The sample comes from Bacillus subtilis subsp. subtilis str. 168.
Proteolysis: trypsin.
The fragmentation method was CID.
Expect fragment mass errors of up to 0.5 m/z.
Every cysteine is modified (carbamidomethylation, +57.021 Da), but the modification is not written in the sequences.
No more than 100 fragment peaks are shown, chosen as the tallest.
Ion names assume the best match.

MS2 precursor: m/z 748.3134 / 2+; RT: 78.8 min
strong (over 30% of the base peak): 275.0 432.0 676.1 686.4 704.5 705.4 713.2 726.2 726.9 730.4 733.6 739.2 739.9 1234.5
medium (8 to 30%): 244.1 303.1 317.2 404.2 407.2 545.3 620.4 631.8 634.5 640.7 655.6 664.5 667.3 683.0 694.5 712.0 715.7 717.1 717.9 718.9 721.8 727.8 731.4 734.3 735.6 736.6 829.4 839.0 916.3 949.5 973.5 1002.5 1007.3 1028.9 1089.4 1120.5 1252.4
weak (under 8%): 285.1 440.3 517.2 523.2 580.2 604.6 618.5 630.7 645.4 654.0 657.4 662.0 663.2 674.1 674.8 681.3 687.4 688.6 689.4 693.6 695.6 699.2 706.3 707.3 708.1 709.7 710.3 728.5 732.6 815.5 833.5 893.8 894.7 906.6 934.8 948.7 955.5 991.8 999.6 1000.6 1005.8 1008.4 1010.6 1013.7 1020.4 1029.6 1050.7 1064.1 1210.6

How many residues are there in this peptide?
Residue count: 13.

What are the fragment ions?
y_2: 244.1
y_3: 407.2
b_4: 523.2
b_5: 580.2
y_11²⁺: 640.7
y_5: 657.4
b_6: 667.3
y_12²⁺: 676.1
parent-H2O²⁺: 739.2
y_7: 829.4
y_8: 916.3
y_9-H2O: 955.5
y_9: 973.5
b_9: 1002.5
b_10: 1089.4
y_10: 1120.5
b_11-H2O: 1234.5
b_11: 1252.4

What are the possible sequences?
[Carbamyl]-TACFGSGDYSYPK
Probability correct: 0.85

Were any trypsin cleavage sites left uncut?
No, none.

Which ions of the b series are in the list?
b4, b5, b6, b9, b10 and b11.

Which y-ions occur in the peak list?
y2, y3, y5, y7, y8, y9, y10, y11 and y12.